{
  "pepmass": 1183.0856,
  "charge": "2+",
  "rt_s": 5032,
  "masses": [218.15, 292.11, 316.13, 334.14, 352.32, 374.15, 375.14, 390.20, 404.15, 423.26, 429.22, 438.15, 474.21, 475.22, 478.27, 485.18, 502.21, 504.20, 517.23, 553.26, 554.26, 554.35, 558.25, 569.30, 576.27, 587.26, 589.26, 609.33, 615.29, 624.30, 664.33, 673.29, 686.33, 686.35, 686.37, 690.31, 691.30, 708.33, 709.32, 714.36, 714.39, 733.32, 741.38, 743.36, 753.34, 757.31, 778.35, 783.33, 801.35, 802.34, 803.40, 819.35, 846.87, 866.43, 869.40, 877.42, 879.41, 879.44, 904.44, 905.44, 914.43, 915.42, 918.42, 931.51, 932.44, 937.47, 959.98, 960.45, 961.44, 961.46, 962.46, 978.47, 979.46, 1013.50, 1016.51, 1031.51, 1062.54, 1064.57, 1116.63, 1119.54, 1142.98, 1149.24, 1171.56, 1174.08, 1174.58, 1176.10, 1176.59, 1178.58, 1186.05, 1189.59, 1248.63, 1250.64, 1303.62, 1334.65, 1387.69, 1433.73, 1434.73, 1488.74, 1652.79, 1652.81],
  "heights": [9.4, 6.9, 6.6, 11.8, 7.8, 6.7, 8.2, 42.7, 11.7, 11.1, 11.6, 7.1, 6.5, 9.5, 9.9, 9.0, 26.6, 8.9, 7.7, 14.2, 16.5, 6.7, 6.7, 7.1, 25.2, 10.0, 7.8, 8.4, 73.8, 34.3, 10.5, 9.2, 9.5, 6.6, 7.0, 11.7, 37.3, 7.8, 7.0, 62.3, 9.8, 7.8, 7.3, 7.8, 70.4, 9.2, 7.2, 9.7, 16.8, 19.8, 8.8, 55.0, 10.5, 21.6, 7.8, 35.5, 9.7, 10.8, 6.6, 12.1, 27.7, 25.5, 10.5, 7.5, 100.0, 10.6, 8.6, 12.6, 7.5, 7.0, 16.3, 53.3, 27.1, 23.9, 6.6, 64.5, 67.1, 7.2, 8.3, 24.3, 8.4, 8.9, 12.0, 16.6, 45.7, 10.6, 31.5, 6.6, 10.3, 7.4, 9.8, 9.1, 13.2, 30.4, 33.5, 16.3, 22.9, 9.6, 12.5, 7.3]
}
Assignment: TMTLEDQIVSANPVLEAYGN[+0.9840]AK (very likely, 90%)
PTMs: deamidation on N20 | Molecular formula: C102H165N25O37S | Precursor error: +2.0 ppm | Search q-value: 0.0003
Fragment assignments: b8 (932.44), y7 (753.34), y10 (1062.54), b9 (1031.51), b7 (819.35), precursor-NH3++ (1174.58), y4 (390.20), b6 (691.30), y6 (624.30), y11 (1176.59), y13 (1334.65), b8-H2O (914.43), b8-NH3 (915.42), b5 (576.27), b9-H2O (1013.50), y14 isotope (1434.73), y8 (866.43), b7-H2O (801.35), precursor-H2O++ (1174.08), y14 (1433.73), y5 (553.26), b12 (1303.62), b11-H2O (1171.56), b3 (334.14), internal MTLE (475.22), y2 (218.15), b6-H2O (673.29), y18++ (959.98), b5-H2O (558.25), b3-H2O (316.13), a8 (904.44), y19++ (1016.51)

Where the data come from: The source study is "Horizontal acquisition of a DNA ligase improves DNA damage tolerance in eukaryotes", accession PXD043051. The sample originates from Adineta vaga. Recorded for this sample: material: whole animal soluble protein extract. Cleaved with trypsin. The experiment used timsTOF Pro as its mass spectrometer.